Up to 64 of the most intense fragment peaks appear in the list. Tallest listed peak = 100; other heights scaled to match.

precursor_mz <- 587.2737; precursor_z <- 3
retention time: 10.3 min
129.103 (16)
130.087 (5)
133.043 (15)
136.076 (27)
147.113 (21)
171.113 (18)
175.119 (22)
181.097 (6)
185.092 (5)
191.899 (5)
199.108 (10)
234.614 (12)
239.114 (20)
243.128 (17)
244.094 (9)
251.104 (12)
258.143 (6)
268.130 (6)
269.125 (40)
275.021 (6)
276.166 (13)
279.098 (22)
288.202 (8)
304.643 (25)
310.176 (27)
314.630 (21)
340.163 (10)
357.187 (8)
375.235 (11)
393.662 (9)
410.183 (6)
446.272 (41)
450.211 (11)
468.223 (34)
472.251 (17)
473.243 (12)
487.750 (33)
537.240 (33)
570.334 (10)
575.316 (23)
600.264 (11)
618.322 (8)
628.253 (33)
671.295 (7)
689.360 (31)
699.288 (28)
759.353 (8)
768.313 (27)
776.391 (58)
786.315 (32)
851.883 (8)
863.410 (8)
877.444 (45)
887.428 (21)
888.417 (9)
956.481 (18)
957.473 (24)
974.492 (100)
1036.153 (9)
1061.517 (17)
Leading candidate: HTTQC(cam)ASPTSNEAVTR
Confidence: high, 99%
Modified residues: carbamidomethylation on C5; Formula: C69H114N24O28S; Matched intensity: 65%; Cleavages seen: 14 of 15; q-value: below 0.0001
Fragment annotation: 133.04 (immonium C(cam)), 171.11 (int AV), 175.12 (y1), 181.10 (int PT-H2O), 185.09 (int SP), 199.11 (int PT), 234.61 (b4 2+), 239.11 (b2), 244.09 (int NE), 276.17 (y2), 314.63 (b5 2+), 340.16 (b3), 375.24 (y3), 393.66 (b7 2+), 446.27 (y4), 450.21 (b4-H2O), 468.22 (b4), 487.75 (y9 2+), 575.32 (y5), 600.26 (int PTSNEA), 628.25 (b5), 671.30 (a6), 689.36 (y6), 699.29 (b6), 768.31 (b7-H2O), 776.39 (y7), 786.32 (b7), 877.44 (y8), 956.48 (y9-H2O), 957.47 (y9-NH3), 974.49 (y9), 1061.52 (y10)

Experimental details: Proteolysis: trypsin. Acquired with HCD fragmentation.